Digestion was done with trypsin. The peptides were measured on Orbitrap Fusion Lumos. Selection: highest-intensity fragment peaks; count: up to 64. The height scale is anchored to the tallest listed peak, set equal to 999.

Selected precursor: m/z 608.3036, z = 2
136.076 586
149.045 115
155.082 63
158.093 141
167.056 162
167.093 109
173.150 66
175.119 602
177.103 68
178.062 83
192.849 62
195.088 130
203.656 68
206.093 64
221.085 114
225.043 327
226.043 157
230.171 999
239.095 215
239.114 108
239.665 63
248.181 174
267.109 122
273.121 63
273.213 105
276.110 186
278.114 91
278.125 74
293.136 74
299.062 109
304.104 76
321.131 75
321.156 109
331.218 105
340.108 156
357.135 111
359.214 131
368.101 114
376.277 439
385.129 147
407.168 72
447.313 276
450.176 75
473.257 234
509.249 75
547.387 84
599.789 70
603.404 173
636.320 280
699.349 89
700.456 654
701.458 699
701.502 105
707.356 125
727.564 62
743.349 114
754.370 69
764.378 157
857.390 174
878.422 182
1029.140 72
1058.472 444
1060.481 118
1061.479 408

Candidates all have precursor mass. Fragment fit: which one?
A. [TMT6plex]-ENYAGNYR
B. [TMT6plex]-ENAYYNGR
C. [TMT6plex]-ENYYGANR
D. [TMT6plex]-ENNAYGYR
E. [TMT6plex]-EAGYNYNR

Candidate A: [TMT6plex]-ENYAGNYR. The matched b and y ions number 10 for A, 7 for B, 6 for C, 6 for D and 4 for E.

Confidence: 99%
Peak annotations:
136.08: immonium Y
158.09: y1-17
175.12: y1
230.17: cleaved tag
321.16: y2-17
331.22: a1
359.21: b1
473.26: b2
509.25: y4
599.79: p-17(2+)
636.32: b3
707.36: b4
743.35: y6
764.38: b5
857.39: y7
878.42: b6